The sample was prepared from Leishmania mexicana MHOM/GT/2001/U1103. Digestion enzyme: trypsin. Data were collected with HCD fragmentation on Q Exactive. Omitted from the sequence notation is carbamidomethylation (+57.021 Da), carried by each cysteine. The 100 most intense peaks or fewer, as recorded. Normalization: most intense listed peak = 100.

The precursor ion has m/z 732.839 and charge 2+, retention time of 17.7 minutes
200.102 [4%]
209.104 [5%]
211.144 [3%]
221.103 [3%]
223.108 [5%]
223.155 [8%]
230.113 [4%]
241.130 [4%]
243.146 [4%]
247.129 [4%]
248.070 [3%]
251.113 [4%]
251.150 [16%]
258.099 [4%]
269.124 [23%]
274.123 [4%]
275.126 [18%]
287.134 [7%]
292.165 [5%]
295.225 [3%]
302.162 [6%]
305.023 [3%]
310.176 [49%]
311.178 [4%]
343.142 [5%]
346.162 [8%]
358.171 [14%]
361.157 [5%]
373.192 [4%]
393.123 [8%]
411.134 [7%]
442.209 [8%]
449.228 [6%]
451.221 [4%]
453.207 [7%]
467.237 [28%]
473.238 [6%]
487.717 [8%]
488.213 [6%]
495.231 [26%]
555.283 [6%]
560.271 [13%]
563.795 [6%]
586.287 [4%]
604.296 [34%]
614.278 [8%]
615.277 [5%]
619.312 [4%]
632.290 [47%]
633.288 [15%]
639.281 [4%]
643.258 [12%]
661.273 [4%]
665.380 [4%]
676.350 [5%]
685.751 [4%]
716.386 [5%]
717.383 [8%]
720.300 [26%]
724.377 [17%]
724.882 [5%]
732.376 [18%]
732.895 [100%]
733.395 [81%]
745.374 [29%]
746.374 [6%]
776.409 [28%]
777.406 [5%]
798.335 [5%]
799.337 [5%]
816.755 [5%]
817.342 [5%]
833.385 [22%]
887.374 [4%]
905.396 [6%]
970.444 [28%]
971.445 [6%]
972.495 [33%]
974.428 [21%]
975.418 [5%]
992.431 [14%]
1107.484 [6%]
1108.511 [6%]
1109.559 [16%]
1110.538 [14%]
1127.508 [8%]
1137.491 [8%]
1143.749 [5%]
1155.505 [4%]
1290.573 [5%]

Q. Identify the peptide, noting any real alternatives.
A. GTQAHHICSYYK
How sure: 99%

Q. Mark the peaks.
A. y2 = 310.176, y3 = 473.238, y4 = 560.271, y5 = 720.300, y6 = 833.385, y7 = 970.444, b3 = 287.134, b4 = 358.171, b5 = 495.231, b6 = 632.290, b7 = 745.374, b7 2+ = 373.192, b8 = 905.396, b8 2+ = 453.207, b9 = 992.431, b10 = 1155.505, y2-H2O = 292.165, b3-H2O = 269.124, b6-H2O = 614.278, b9-H2O = 974.428, b9-NH3 = 975.418, b9-H2O 2+ = 487.717, b10-H2O = 1137.491, a5 = 467.237, a6 = 604.296, a7 = 717.383, a10 = 1127.508, int QA = 200.102, int AH = 209.104, int HI-CO = 223.155, int TQ = 230.113, int HH-CO = 247.129, int CS = 248.070, int HI = 251.150, int IC = 274.123, int HH = 275.126, int ICS-H2O = 343.142, int AHH = 346.162, int ICS = 361.157, int CSY-H2O = 393.123, int CSY = 411.134, y2 isotope = 311.178, b6-H2O isotope = 615.277, b6 isotope = 633.288, b7 isotope = 746.374, y7 isotope = 971.445